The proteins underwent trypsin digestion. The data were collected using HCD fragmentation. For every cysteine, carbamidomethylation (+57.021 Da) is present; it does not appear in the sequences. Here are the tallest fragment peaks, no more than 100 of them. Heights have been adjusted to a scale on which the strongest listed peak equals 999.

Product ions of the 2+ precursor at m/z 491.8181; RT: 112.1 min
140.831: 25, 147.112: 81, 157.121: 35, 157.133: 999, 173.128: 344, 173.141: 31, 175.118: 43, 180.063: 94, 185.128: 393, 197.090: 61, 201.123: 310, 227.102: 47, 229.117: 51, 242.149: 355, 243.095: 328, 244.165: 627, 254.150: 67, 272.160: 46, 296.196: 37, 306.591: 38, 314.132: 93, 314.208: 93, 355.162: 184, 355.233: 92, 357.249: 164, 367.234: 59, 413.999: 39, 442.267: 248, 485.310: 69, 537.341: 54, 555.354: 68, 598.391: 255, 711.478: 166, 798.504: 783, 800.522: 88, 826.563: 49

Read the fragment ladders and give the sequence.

The precursor m/z of 491.8181 at charge 2+ translates to a neutral mass of 981.622 Da.

Beginning at water plus a proton (19.018), read the y ions from the C-terminus:
y1 147.112: +128.094 = K
y2 244.165: +97.053 = P
y3 357.249: +113.084 = L/I
y4 485.310: +128.061 = Q
y5 598.391: +113.081 = L/I
y6 711.478: +113.087 = L/I
y7 798.504: +87.026 = S
MH+ exceeds the last y ion by 184.12, corresponding to a gap that could be A + L/I

b ladder, starting at 1.007 for a proton, read from the N-terminus:
b2 185.128: +184.121 = a gap that could be A + L/I
b3 272.160: +87.032 = S

That gives [gap 184.121]SLLQLPK; these steps do not settle the rest. L = Leu or Ile.

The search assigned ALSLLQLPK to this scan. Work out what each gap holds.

Gap 184.121 -> AL (184.121)
Peptide mass: 981.622 Da (calculated).

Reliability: very high
Marked peaks:
| m/z | ion |
|---|---|
| 147.112 | y1 |
| 157.133 | a2 |
| 173.128 | int. LS-CO |
| 185.128 | b2 |
| 201.123 | int. LS |
| 242.149 | int. LQ |
| 244.165 | y2 |
| 254.150 | b3-H2O |
| 272.160 | b3 |
| 296.196 | int. LSL-H2O |
| 314.208 | int. LSL |
| 355.233 | int. LLQ |
| 357.249 | y3 |
| 367.234 | b4-H2O |
| 442.267 | int. SLLQ |
| 485.310 | y4 |
| 598.391 | y5 |
| 711.478 | y6 |
| 798.504 | y7 |